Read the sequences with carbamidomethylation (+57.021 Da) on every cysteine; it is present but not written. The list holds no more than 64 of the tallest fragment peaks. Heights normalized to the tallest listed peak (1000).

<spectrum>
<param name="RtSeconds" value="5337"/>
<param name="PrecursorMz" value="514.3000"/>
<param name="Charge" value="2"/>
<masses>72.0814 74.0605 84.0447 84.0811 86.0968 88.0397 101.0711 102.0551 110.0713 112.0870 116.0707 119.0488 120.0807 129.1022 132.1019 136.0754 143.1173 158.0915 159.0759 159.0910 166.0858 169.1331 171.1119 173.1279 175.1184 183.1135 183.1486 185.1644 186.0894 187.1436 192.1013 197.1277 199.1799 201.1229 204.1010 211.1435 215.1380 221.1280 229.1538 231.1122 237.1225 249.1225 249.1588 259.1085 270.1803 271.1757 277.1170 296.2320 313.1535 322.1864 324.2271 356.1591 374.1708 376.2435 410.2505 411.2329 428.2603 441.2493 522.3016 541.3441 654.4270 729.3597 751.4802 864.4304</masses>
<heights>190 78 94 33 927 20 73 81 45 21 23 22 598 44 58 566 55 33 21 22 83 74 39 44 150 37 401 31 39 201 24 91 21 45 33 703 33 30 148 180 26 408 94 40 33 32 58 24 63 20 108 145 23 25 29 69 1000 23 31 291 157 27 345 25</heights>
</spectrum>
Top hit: EFPLIPVGR, 99%
Chemical formula: C49H78N12O12
Matched intensity: 72%
Bonds covered: 5 of 8
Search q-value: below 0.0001
Organism: Danio rerio
Residues whose order the peaks leave open: E1-F2, P6-G8
Peak labels: 72.08 immonium V, 84.04 immonium E-H2O, 86.10 immonium L/I, 102.06 a1+, 112.09 immonium R-NH3, 120.08 immonium F, 158.09 y1-NH3+, 169.13 internal PV-CO, 175.12 y1+, 183.15 internal PL-CO, 197.13 internal PV, 211.14 internal PL, 249.12 a2+, 259.11 b2-H2O+, 271.18 y5++, 277.12 b2+, 324.23 internal PLI, 356.16 b3-H2O+, 374.17 b3+, 376.24 y7++, 410.25 y4-H2O+, 411.23 y4-NH3+, 428.26 y4+, 541.34 y5+, 654.43 y6+, 751.48 y7+

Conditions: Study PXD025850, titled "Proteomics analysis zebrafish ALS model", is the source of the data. This one is from Danio rerio. Proteomics of 6 day old zebrafish larvae comparing a stable C9orf72 knockdown line (C9-miR, synthetic miRNA) with wild-type siblings. The study asks how reduced C9orf72 function alters the larval proteome in an ALS/FTD model. The sample: material: whole larvae; time: 6 days post fertilization. Protease: trypsin. The experiment used Q Exactive as its mass spectrometer.